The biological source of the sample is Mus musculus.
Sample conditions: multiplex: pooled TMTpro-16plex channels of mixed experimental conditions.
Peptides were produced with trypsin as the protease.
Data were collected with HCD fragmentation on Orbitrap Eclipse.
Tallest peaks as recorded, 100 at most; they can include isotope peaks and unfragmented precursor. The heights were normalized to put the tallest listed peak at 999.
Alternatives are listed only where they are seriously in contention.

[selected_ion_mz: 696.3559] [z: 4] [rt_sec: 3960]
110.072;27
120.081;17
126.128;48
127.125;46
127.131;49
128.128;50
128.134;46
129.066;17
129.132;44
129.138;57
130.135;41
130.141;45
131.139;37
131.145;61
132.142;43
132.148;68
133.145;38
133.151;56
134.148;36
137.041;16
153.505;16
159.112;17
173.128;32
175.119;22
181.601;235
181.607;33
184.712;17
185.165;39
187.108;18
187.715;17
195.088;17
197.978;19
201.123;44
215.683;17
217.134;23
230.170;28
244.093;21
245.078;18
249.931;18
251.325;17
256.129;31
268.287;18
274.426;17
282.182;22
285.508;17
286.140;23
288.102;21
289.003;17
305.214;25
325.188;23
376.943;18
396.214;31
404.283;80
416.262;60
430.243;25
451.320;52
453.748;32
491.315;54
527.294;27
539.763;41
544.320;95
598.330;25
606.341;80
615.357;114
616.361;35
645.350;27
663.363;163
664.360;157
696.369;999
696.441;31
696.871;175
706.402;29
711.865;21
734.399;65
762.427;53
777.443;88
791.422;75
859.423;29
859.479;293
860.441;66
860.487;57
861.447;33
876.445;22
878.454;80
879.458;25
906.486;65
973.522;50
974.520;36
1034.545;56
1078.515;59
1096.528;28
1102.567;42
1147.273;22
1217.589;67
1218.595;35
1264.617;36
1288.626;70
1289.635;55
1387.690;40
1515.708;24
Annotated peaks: 175.12 y1 +R | 416.26 y4 +GAL | 544.32 y5 +Q | 615.36 y6 +A | 762.43 y7 +F | 859.48 y8 +P | 430.24 y8++ | 973.52 y9 +N | 1102.57 y10 +E | 1217.59 y11 +D | 1288.63 y12 +A | 1387.69 y13 +V | 404.28 b1 +(tmtpro)-V | 491.32 b2 +S | 606.34 b3 +N(deam) | 663.36 b4 +G | 734.40 b5 +A | 791.42 b6 +G | 878.45 b7 +S | 1096.53 b9 +MS | 527.29 y5-NH3 | 598.33 y6-NH3 | 645.35 b4-H2O | 860.44 b7-H2O | 1078.52 b9-H2O | 1264.62 b11-H2O | 706.40 a5 | 129.07 int GA | 159.11 int SV-CO | 173.13 int SL-CO | 187.11 int SV | 201.12 int SL | 244.09 int EN | 245.08 int DE | 286.14 int VAD | 120.08 Imm-F | 305.21 tag ion | 126.13 reporter | 127.13 reporter | 127.13 reporter | 128.13 reporter | 128.13 reporter | 129.13 reporter | 129.14 reporter | 130.14 reporter | 130.14 reporter | 131.14 reporter | 131.15 reporter | 132.14 reporter | 132.15 reporter | 133.15 reporter | 133.15 reporter | 134.15 reporter | 616.36 y6 iso1 | 860.49 y8 iso1 | 861.45 b7-H2O iso1 | 879.46 b7 iso1 | 974.52 y9 iso1 | 1218.60 y11 iso1 | 1289.64 y12 iso1
Possible peptides:
#1 (tmtpro)-VSN(deam)GAGSMSVSLVADENPFAQGALR | confident, 99%
Modifications: a TMTpro tag on the N-terminus and deamidation on N3
Formula: C112[13C]7H193N31[15N]2O41S
Theoretical neutral mass: 2781.3928 Da
Precursor error: +0.6 ppm
Matched intensity: 55%
Backbone bonds with an ion: 19 of 24
Protein: Gelsolin (Gsn, P13020)
Position in protein: 301-325
Taxon: Mus musculus